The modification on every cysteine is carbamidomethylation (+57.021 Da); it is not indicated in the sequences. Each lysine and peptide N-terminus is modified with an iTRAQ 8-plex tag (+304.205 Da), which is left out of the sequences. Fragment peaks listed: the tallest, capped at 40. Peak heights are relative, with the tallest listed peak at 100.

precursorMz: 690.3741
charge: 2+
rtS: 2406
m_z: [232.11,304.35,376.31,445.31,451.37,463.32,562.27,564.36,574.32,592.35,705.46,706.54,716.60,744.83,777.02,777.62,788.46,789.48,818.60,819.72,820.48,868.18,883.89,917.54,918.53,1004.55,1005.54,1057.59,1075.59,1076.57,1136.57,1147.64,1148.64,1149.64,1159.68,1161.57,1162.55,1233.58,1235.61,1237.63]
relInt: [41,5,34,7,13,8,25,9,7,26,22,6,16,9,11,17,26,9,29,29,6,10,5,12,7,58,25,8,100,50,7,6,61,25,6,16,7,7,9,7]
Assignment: ASELLSQDGR - confident
Formula: C50[13C]7H98N17[15N]O21
Error: -1.6 ppm
Explained intensity: 56%
Neutral mass: 1378.734 Da
Residues the ladder does not order: S6-D8, G9-R10
Peak annotations:
y2	232.11
y5	562.27
y7	788.46
y8	917.54
y9	1004.55
b1	376.31
b2	463.32
b3	592.35
b4	705.46
b5	818.60
b8	1148.64
b2-H2O	445.31
b3-H2O	574.32
a3	564.36
b4 M+1	706.54
y7 M+1	789.48
y8 M+1	918.53
y9 M+1	1005.54
b8 M+1	1149.64

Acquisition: Sample: Rattus rattus. Sample details: material: INS-1E insulinoma cells; strain: INS-1E. Protein digestion was performed with trypsin. Fragmentation by CID; spectra measured on LTQ Orbitrap Velos. Expect fragment mass errors of up to 0.5 m/z.